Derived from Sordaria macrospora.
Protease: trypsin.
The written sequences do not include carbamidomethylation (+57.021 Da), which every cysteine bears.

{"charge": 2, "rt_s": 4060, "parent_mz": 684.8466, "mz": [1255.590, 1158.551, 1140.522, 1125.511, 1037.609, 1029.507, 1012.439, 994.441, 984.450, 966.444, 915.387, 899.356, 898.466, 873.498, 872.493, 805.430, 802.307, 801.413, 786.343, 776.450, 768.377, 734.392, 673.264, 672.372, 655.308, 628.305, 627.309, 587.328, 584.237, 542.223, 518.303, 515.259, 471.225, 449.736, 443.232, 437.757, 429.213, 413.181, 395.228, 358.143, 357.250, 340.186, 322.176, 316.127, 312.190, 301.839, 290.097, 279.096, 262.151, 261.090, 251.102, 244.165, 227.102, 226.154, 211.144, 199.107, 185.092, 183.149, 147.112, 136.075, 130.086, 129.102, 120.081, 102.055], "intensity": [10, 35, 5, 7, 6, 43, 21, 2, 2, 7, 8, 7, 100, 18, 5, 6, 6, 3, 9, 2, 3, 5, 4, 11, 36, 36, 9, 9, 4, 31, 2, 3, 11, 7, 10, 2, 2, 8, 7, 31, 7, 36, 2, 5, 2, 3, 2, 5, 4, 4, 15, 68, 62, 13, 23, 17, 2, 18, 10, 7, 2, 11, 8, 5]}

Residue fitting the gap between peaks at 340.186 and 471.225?
Subtraction gives 131.039, which matches the residue mass of methionine (M) (131.040).

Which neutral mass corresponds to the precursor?
1367.679 Da, from (m/z − 1.00728) × 2.

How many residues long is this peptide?
11 residues.

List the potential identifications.
LPEMPEWEIPK
Est. probability: 0.99

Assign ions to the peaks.
imm(E) = 102.06 | y1-H2O = 129.10 | y1-NH3 = 130.09 | y1 = 147.11 | a2 = 183.15 | int PE-CO = 199.11 | b2 = 211.14 | y2-H2O = 226.15 | int PE = 227.10 | y2 = 244.17 | int EM = 261.09 | a3 = 312.19 | int EW = 316.13 | b3-H2O = 322.18 | b3 = 340.19 | y3 = 357.25 | int PEM = 358.14 | int PEW = 413.18 | int WEI = 429.21 | a4 = 443.23 | y7^2 = 449.74 | b4 = 471.23 | y8^2 = 515.26 | int PEWE = 542.22 | int PEMPE = 584.24 | y10^2 = 628.31 | int PEWEI = 655.31 | y5 = 672.37 | y6 = 801.41 | y7 = 898.47 | a8 = 984.45 | b8-H2O = 994.44 | b8 = 1012.44 | y8 = 1029.51 | y9 = 1158.55 | y10 = 1255.59

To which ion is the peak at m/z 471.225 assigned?
The ion observed at m/z 471.225 is b4. It represents the first 4 residues (LPEM), charge 1+.